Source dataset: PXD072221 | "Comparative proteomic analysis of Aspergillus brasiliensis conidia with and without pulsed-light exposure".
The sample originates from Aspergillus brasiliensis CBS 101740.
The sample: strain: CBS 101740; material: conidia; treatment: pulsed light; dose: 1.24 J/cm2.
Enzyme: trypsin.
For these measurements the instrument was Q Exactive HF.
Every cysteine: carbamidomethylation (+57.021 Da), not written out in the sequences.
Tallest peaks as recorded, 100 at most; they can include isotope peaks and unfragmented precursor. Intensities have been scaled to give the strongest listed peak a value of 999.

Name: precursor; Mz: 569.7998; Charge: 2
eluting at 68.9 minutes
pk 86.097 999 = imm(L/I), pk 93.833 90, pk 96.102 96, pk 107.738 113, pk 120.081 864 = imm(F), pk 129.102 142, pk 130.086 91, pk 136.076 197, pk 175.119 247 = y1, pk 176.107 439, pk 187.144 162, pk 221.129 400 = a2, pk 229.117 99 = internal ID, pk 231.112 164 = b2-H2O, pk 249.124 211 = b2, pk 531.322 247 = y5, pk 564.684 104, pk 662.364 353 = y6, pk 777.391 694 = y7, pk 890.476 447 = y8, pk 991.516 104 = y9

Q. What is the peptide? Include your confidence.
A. FTIDMTALAR, very high

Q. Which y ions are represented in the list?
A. y1, y5, y6, y7, y8 and y9.

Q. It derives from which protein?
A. Clp R domain-containing protein (ASPBRDRAFT_442369, A0A1L9URA5), residues 185 to 194.

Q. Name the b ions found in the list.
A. b2.